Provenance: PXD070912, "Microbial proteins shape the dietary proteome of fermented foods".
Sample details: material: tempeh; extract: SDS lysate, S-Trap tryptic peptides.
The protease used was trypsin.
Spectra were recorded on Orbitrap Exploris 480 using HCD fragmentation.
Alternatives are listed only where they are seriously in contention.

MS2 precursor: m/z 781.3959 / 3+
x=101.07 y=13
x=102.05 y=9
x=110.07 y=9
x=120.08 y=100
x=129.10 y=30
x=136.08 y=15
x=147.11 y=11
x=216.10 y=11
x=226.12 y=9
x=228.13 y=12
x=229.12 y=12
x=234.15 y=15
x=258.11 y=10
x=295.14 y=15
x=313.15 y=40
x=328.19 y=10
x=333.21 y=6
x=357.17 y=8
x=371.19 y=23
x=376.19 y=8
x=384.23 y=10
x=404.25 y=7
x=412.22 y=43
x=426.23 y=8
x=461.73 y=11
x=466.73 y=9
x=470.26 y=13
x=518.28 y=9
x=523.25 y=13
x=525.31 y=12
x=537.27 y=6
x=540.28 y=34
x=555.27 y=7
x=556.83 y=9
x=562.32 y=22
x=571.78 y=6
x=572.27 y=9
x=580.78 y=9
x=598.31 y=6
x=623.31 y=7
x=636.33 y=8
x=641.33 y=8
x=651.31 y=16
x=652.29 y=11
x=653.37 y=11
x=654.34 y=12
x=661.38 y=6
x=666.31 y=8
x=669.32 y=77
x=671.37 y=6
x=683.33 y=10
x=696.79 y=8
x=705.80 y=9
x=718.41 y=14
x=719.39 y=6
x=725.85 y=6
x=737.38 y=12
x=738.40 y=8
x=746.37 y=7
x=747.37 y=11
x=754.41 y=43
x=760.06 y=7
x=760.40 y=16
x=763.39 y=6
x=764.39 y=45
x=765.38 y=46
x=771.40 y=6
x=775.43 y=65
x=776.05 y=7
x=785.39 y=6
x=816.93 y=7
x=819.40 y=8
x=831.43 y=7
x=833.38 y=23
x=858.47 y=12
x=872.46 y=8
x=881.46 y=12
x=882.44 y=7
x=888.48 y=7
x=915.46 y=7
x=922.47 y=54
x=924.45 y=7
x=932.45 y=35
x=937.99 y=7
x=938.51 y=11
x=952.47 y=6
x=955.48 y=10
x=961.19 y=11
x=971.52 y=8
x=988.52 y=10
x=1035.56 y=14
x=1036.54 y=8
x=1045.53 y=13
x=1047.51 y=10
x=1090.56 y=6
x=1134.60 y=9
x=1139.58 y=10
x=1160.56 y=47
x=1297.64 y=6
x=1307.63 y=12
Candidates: unassigned
Measured neutral mass: 2341.166 Da